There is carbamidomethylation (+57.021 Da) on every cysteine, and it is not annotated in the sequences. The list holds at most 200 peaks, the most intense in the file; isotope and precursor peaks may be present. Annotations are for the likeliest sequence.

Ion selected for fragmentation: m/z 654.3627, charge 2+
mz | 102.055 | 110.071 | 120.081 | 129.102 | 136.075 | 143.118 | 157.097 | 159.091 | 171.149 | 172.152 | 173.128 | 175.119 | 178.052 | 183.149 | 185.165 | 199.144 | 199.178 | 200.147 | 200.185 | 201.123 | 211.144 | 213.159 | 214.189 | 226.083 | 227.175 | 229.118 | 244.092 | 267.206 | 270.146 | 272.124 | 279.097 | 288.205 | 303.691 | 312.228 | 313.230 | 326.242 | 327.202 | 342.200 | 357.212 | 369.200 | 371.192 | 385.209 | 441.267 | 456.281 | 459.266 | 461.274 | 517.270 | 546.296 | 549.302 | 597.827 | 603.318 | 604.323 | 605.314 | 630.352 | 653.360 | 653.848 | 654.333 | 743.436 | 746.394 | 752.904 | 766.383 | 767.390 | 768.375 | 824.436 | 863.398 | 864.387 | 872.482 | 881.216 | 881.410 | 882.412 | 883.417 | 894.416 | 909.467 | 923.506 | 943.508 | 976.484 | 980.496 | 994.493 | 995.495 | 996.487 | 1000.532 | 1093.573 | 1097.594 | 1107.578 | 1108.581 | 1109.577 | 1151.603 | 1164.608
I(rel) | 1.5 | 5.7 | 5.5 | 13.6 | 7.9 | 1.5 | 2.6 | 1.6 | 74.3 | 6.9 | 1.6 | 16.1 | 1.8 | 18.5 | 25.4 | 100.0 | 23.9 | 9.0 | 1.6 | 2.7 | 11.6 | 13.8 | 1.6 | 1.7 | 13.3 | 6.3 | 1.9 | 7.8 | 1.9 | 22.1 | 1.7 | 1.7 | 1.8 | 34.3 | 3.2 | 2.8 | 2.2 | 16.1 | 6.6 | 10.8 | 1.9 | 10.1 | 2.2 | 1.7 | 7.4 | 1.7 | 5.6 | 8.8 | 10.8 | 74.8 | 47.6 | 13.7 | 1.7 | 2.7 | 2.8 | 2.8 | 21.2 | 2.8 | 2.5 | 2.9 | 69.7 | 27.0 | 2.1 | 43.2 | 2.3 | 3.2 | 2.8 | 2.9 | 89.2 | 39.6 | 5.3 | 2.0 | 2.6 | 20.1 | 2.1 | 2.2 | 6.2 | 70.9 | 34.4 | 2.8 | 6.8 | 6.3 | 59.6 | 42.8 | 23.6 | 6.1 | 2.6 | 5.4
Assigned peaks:
175.119: y1
369.200: y3
824.436: y8
923.506: y9
157.097: b2
272.124: b3
385.209: b4
129.102: a2
357.212: a4
110.071: imm(H)
Candidate peptides:
- GVDLVGLGLDGHR, probable, 90%
Mods: none; Molecular formula: C56H94N18O18; Precursor error: +8.8 ppm; Explained intensity: 12%; From protein: Metal ABC transporter ATPase (RAM_44630, A0A9R0P6T8); Protein positions: 99-111; Precursor neutral mass: 1306.711 Da

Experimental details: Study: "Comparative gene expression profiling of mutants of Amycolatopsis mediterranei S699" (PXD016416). The sample analysed here came from Amycolatopsis mediterranei S699. The sample: material: cells. The protein sample was treated with trypsin for digestion. What were the spectra measured on? Q Exactive.